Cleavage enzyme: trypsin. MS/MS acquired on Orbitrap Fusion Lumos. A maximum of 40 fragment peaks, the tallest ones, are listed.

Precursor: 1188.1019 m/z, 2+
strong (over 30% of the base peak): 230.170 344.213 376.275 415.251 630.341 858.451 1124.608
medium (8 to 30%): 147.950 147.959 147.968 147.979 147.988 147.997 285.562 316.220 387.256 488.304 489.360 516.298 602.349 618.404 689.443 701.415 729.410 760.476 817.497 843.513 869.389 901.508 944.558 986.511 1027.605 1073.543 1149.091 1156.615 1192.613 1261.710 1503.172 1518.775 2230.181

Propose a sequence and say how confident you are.
[TMT6plex]-NATNVEQSFM[Oxidation]TM[Oxidation]AAEIK[TMT6plex] [99%]

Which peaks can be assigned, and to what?
630.341 [b4], 230.170 [intact tag], 376.275 [y1], 858.451 [b6], 344.213 [b1], 415.251 [b2], 489.360 [y2], 986.511 [b7], 689.443 [y4], 760.476 [y5], 729.410 [b5], 701.415 [a5], 516.298 [b3], 602.349 [a4], 316.220 [a1], 618.404 [y3], 387.256 [a2], 843.513 [y6-CH4SO], 1073.543 [b8], 944.558 [y7-CH4SO], 488.304 [a3]